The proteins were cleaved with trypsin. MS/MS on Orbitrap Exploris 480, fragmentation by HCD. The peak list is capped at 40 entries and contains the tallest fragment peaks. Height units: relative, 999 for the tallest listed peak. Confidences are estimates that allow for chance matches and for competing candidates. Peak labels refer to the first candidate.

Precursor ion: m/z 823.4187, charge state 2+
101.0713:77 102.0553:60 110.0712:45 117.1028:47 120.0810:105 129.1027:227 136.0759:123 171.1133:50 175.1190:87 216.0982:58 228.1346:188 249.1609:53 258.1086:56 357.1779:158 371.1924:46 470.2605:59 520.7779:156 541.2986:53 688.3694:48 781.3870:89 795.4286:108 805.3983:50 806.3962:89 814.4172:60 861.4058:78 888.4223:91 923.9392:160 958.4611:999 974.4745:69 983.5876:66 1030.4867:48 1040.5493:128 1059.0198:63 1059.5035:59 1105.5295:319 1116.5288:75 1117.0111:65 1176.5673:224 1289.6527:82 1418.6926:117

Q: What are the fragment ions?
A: y1 +R 175.1190, y8 861.4058, y9 +P 958.4611, y10 +F 1105.5295, y11 +A 1176.5673, y12 +L 1289.6527, y13 +E 1418.6926, b2 +VQ 228.1346, b3 +E 357.1779, b4 +L 470.2605, b5 +A 541.2986, b6 +F 688.3694, int GSA 216.0982, int QE 258.1086, int QEL 371.1924, immonium Q 101.0713, immonium E 102.0553, immonium F 120.0810

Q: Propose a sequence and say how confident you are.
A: VQELAFPGSAQDVER (confidence 99%)

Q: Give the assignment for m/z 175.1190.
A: The annotation at m/z 175.1190 is y1, which stands for the last residue (R), charge 1+.

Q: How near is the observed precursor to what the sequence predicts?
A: The computed m/z is 823.4127; the error is therefore +7.3 ppm.